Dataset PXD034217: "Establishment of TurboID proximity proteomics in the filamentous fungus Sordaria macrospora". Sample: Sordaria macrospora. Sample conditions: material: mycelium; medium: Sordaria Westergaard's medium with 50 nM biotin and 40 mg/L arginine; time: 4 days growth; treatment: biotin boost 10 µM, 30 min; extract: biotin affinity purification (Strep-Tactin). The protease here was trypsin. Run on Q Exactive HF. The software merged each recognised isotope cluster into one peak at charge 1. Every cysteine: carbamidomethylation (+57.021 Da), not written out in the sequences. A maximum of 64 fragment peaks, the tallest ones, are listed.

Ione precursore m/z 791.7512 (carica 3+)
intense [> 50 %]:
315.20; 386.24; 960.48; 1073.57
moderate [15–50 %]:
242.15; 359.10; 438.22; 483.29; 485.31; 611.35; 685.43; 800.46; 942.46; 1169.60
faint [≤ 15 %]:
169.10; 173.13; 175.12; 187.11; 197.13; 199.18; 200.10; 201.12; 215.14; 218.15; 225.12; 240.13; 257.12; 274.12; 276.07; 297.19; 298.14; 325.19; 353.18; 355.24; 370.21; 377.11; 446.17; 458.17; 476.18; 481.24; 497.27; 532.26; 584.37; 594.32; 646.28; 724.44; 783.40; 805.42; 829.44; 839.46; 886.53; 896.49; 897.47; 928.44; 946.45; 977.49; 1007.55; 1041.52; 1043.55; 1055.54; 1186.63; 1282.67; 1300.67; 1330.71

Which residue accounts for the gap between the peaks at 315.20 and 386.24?
Observed 71.04, residue mass 71.04, matched to alanine (A).

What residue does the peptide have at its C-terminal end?
Lysine (K)

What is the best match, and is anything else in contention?
IQLGAQIDGFGSIICDTVVAPAK (prob. 0.99)

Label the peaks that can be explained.
218.15 y2; 315.20 y3; 386.24 y4; 485.31 y5; 584.37 y6; 685.43 y7; 800.46 y8; 960.48 y9; 1073.57 y10; 1330.71 y13; 242.15 b2; 355.24 b3; 483.29 b5; 611.35 b6; 724.44 b7; 839.46 b8; 896.49 b9; 1043.55 b10; 201.12 y2-NH3; 297.19 y3-H2O; 942.46 y9-H2O; 225.12 b2-NH3; 594.32 b6-NH3; 1169.60 b12-H2O; 1282.67 b13-H2O; 169.10 int(AP); 200.10 int(AQ); 240.13 int(APA); 257.12 int(GAQ); 274.12 int(IC); 276.07 int(CD); 359.10 int(CDT-H2O); 370.21 int(QLGA); 377.11 int(CDT); 476.18 int(CDTV)

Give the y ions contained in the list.
y2, y3, y4, y5, y6, y7, y8, y9, y10 and y13.